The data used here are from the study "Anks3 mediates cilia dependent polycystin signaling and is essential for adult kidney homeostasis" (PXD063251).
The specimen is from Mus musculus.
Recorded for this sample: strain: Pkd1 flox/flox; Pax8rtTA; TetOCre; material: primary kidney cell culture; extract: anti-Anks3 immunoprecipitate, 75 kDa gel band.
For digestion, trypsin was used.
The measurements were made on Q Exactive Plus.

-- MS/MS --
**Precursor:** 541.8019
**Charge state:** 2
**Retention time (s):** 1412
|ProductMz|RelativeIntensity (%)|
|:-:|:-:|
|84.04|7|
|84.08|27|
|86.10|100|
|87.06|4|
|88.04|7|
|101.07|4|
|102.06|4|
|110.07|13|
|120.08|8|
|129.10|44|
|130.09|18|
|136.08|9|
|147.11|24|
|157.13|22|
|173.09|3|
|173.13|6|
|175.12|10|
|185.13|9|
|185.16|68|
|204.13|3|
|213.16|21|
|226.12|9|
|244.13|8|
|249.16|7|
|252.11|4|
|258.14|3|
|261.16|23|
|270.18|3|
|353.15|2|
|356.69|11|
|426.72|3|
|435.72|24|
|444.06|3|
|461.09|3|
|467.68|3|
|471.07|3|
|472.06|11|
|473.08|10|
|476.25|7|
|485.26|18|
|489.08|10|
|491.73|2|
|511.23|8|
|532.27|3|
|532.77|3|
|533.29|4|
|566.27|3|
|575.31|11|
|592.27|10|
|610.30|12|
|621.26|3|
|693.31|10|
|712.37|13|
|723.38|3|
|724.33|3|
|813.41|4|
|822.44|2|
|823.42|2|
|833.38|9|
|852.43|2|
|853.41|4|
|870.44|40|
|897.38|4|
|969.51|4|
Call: IVGTHNTVNK
Match probability: 99%
Close rivals: none found
PTMs: none
Chemical formula: C46H79N15O15
Calculated monoisotopic mass: 1081.5880 Da
Precursor mass error: +1.1 ppm
Matched intensity: 70%
Cleavages seen: 8 of 9
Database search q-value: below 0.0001
Protein's organism: Mus musculus
Measured neutral mass: 1081.589 Da
Fragment matches:
- 84.08: imm. K-NH3
- 86.10: imm. L/I
- 87.06: imm. N
- 110.07: imm. H
- 129.10: y1-H2O
- 130.09: y1-NH3
- 147.11: y1
- 185.16: a2
- 213.16: b2
- 244.13: y2-NH3
- 252.11: int HN
- 258.14: int VGT
- 261.16: y2
- 270.18: b3
- 353.15: int THN
- 356.69: y6++
- 426.72: y8-H2O++
- 435.72: y8++
- 476.25: y9-H2O++
- 485.26: y9++
- 533.29: prec-NH3++
- 575.31: y5
- 712.37: y6
- 723.38: b7
- 813.41: y7
- 822.44: b8
- 852.43: y8-H2O
- 853.41: y8-NH3
- 870.44: y8
- 969.51: y9